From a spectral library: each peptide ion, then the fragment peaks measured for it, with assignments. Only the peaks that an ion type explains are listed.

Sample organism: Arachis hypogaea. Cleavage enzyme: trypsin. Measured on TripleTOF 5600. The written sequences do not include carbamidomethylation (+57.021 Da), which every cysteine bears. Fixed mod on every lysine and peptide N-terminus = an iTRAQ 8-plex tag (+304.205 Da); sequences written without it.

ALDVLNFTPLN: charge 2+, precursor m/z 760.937
133.063: 11 (y1)
183.151: 39 (int PL-CO)
211.147: 62 (int PL)
246.149: 19 (y2)
326.181: 14 (y3-NH3)
343.203: 100 (y3)
376.257: 26 (b1)
444.248: 17 (y4)
489.327: 16 (b2)
604.354: 50 (b3)
703.415: 35 (b4)
816.526: 19 (b5)
930.570: 49 (b6)
1077.614: 19 (b7)
1178.681: 34 (b8)
Confidence in the match: highly likely

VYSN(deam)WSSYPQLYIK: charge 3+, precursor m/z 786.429
136.077: 82 (imm(Y))
305.214: 26 (cleaved tag)
339.203: 17 (int PQL)
404.287: 35 (b1)
451.319: 100 (y1)
564.407: 58 (y2)
567.345: 21 (b2)
727.462: 32 (y3)
769.416: 30 (b4)
1065.673: 21 (y6)
1111.526: 24 (b7-H2O)
1292.617: 17 (b8)
2357.292: 23 (precursor)
Confidence in the match: highly likely

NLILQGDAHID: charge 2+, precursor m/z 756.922
110.072: 60 (imm(H))
305.213: 16 (cleaved tag)
384.189: 19 (y3)
419.256: 18 (b1)
455.232: 16 (y4)
532.340: 13 (b2)
627.271: 12 (y6)
645.419: 28 (b3)
690.401: 15 (b10++)
1058.615: 15 (b7)
1129.635: 16 (b8)
1266.691: 26 (b9)
1512.833: 100 (precursor)
Confidence in the match: almost certain

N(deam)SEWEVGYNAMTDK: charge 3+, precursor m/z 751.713
136.076: 56 (imm(Y))
159.089: 14 (imm(W))
420.236: 25 (b1)
451.315: 100 (y1)
566.343: 19 (y2)
636.315: 22 (b3)
667.404: 16 (y3)
869.480: 14 (y5)
951.432: 29 (b5)
1050.502: 17 (b6)
1107.522: 21 (b7)
1455.655: 22 (b10)
Confidence in the match: highly likely